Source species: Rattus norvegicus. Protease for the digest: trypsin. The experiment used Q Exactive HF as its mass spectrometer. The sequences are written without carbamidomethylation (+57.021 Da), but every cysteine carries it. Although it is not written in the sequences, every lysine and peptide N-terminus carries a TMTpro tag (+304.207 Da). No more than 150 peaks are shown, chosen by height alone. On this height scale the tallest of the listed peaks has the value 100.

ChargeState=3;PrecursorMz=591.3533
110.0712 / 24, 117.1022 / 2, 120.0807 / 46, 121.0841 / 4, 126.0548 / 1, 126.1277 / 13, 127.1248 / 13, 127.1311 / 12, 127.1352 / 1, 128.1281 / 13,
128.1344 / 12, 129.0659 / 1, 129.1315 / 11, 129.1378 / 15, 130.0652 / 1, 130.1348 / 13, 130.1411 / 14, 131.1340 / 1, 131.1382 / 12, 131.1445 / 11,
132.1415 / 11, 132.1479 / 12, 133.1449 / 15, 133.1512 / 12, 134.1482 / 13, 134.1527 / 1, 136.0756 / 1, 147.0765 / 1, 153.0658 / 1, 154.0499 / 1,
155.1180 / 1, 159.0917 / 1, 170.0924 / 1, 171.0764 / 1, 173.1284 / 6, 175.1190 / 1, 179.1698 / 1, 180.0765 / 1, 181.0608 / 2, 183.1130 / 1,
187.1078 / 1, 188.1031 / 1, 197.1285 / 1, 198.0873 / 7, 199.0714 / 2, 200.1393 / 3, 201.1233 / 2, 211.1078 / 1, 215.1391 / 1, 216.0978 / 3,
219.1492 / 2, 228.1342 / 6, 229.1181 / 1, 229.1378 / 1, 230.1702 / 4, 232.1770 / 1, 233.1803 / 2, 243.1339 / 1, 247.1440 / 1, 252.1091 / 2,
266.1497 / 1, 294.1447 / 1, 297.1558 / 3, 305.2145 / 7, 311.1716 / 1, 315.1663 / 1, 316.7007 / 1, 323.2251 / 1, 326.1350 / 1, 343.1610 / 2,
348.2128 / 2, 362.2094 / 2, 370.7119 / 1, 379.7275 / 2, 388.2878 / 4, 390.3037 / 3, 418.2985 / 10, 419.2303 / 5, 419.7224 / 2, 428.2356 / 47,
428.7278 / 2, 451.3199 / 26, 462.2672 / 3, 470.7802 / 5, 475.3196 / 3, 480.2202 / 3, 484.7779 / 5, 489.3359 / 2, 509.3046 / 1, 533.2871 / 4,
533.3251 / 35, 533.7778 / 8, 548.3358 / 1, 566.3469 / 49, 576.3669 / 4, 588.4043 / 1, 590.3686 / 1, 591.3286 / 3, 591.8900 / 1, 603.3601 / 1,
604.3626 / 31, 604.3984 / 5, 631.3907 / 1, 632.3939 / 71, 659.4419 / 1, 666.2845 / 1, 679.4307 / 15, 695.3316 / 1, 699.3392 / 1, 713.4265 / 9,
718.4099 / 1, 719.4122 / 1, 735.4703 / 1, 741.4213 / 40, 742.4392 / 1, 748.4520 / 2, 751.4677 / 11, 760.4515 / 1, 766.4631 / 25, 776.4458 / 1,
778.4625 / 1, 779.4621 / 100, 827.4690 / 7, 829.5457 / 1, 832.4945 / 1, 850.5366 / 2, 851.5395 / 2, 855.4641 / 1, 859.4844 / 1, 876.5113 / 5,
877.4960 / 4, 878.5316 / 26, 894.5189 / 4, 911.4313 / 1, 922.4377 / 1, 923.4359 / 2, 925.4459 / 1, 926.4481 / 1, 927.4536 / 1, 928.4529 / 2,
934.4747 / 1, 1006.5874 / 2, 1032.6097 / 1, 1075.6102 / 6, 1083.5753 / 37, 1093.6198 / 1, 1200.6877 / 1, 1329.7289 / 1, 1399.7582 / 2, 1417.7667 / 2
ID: IDVFVQSLDK
Estimated probability: 99%
Formula: C69[13C]14H136N14[15N]4O23
Share of listed intensity explained: 68%
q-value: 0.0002
Protein match: O-phosphoseryl-tRNA(Sec) selenium transferase (Sepsecs, A6IJH3)
Taxon: Rattus norvegicus
Stretches of unproven order: none
Interpreted peaks: 120.08 Imm-F | 121.08 Imm-F M+1 | 126.13 reporter ion | 127.12 reporter ion | 127.13 reporter ion | 127.14 reporter ion | 128.13 reporter ion | 128.13 reporter ion | 129.13 reporter ion | 129.14 reporter ion | 130.13 reporter ion | 130.14 reporter ion | 131.13 reporter ion | 131.14 reporter ion | 131.14 reporter ion | 132.14 reporter ion | 132.15 reporter ion | 133.14 reporter ion | 133.15 reporter ion | 134.15 reporter ion | 134.15 reporter ion | 173.13 int. SL-CO | 183.11 int. SL-H2O | 188.10 int. QS-CO | 198.09 int. QS-H2O | 200.14 int. VQ-CO | 201.12 int. SL | 216.10 int. QS | 219.15 int. VF-CO | 228.13 int. VQ | 229.12 int. LD | 229.14 int. VQ M+1 | 247.14 int. VF | 297.16 int. VQS-H2O | 305.21 cleaved tag | 315.17 int. VQS | 390.30 a1 | 418.30 b1 | 451.32 y1 | 533.33 b2 | 548.34 y2-H2O | 566.35 y2 | 604.40 a3 | 632.39 b3 | 679.43 y3 | 748.45 y4-H2O | 751.47 a4 | 766.46 y4 | 779.46 b4 | 850.54 a5 | 876.51 y5-H2O | 877.50 y5-NH3 | 878.53 b5 | 894.52 y5 | 1006.59 b6 | 1075.61 b7-H2O | 1093.62 b7